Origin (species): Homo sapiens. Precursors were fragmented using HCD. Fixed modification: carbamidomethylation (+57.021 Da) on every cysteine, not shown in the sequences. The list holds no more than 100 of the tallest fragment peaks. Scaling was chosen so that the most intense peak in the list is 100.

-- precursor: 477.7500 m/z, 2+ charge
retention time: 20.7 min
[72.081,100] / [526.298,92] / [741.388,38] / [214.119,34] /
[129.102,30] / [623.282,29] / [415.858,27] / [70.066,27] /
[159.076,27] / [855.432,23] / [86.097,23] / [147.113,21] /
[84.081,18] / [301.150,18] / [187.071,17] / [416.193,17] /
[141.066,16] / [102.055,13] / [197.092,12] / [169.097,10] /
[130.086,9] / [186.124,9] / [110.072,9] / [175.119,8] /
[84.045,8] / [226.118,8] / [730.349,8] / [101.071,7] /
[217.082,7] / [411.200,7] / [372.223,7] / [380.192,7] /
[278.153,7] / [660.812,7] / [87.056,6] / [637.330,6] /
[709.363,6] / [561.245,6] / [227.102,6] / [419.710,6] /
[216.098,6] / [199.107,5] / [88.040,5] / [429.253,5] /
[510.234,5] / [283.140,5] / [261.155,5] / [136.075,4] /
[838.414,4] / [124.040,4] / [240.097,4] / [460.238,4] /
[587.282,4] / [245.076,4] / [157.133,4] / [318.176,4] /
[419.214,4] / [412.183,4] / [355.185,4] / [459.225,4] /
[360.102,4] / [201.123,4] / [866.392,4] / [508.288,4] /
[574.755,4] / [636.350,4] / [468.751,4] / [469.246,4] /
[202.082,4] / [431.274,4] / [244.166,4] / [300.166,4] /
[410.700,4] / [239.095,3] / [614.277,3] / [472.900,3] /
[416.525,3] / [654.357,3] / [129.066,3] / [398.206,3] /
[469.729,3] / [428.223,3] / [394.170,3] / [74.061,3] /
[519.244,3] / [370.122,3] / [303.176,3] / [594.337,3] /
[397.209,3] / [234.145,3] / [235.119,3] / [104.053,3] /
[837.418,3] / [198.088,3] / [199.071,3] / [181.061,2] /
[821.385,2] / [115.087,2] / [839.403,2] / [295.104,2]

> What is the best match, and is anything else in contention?
VNSQPGPQK, probability 90%

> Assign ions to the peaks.
147.113,y1
372.223,y3
526.298,y5
654.357,y6
741.388,y7
855.432,y8
428.223,y8^2+
214.119,b2
301.150,b3
129.102,y1-H2O
130.086,y1-NH3
637.330,y6-NH3
837.418,y8-H2O
419.214,y8-H2O^2+
419.710,y8-NH3^2+
197.092,b2-NH3
283.140,b3-H2O
411.200,b4-H2O
412.183,b4-NH3
186.124,a2
468.751,parent-H2O^2+
198.088,SQ-H2O internal
202.082,NS internal
216.098,SQ internal
226.118,QP internal
380.192,QPGP internal
70.066,immonium P
72.081,immonium V
84.045,immonium Q-NH3
84.081,immonium K-NH3
87.056,immonium N
101.071,immonium Q

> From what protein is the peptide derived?
Ubiquitin-associated and SH3 domain-containing protein B (UBASH3B, Q8TF42), residues 375 to 383.